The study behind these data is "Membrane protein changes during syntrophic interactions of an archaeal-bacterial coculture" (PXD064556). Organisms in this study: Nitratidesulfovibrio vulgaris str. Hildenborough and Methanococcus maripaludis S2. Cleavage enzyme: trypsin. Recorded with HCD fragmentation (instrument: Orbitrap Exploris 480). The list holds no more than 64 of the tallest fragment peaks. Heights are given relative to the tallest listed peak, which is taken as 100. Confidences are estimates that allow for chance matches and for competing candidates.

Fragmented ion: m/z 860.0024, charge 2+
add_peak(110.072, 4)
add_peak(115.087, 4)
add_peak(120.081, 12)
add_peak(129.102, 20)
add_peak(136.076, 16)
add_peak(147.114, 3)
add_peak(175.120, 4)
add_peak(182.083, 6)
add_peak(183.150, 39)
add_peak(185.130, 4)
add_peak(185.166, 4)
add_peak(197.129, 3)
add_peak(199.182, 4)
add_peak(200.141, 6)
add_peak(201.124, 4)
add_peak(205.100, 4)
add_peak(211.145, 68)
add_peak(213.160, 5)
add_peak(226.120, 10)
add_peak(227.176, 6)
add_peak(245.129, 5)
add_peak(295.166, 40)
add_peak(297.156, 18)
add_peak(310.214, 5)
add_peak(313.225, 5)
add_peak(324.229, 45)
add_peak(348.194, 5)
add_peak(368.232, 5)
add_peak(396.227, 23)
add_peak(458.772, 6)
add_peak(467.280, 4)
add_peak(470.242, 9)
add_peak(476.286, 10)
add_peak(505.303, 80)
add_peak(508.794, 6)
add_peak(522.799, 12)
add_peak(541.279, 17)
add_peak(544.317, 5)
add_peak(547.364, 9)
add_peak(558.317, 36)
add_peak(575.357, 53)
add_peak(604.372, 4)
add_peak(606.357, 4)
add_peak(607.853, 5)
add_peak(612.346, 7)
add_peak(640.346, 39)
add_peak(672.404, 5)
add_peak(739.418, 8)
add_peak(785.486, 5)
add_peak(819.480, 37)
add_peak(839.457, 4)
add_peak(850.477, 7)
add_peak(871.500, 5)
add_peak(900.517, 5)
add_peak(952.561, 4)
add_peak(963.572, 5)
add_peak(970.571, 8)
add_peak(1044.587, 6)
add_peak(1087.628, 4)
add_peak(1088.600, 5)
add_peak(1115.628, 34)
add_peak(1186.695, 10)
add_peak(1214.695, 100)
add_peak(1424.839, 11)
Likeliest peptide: KAIYVPFPQAVPLLY [high, 99%]
PTMs: none
Share of listed intensity explained: 86%
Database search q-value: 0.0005
Organism: Methanococcus maripaludis
Observed mass: 1717.990 Da
Specificity: one end was not made by the enzyme
Residues whose order the peaks leave open: K1-A2, P12-L13
Annotated peaks:
add_peak(110.072, 4) none
add_peak(115.087, 4) none
add_peak(120.081, 12) imm F
add_peak(129.102, 20) none
add_peak(136.076, 16) imm Y
add_peak(147.114, 3) none
add_peak(175.120, 4) none
add_peak(182.083, 6) y1
add_peak(183.150, 39) int PL-28
add_peak(185.130, 4) int AI
add_peak(185.166, 4) none
add_peak(197.129, 3) int VP
add_peak(199.182, 4) int LL-28
add_peak(200.141, 6) b2
add_peak(201.124, 4) none
add_peak(205.100, 4) none
add_peak(211.145, 68) int PL
add_peak(213.160, 5) none
add_peak(226.120, 10) int PQ
add_peak(227.176, 6) int LL
add_peak(245.129, 5) int PF
add_peak(295.166, 40) y2
add_peak(297.156, 18) int PQA
add_peak(310.214, 5) int VPL
add_peak(313.225, 5) b3
add_peak(324.229, 45) int PLL
add_peak(348.194, 5) int AIY
add_peak(368.232, 5) none
add_peak(396.227, 23) int PQAV
add_peak(458.772, 6) b8^2+
add_peak(467.280, 4) none
add_peak(470.242, 9) int PFPQ
add_peak(476.286, 10) b4
add_peak(505.303, 80) y4
add_peak(508.794, 6) none
add_peak(522.799, 12) b9^2+
add_peak(541.279, 17) int PFPQA
add_peak(544.317, 5) none
add_peak(547.364, 9) a5
add_peak(558.317, 36) b10^2+
add_peak(575.357, 53) b5
add_peak(604.372, 4) y5
add_peak(606.357, 4) none
add_peak(607.853, 5) b11^2+
add_peak(612.346, 7) none
add_peak(640.346, 39) int PFPQAV
add_peak(672.404, 5) b6
add_peak(739.418, 8) none
add_peak(785.486, 5) none
add_peak(819.480, 37) b7
add_peak(839.457, 4) none
add_peak(850.477, 7) none
add_peak(871.500, 5) none
add_peak(900.517, 5) y8
add_peak(952.561, 4) none
add_peak(963.572, 5) none
add_peak(970.571, 8) none
add_peak(1044.587, 6) b9
add_peak(1087.628, 4) a10
add_peak(1088.600, 5) none
add_peak(1115.628, 34) b10
add_peak(1186.695, 10) a11
add_peak(1214.695, 100) b11
add_peak(1424.839, 11) b13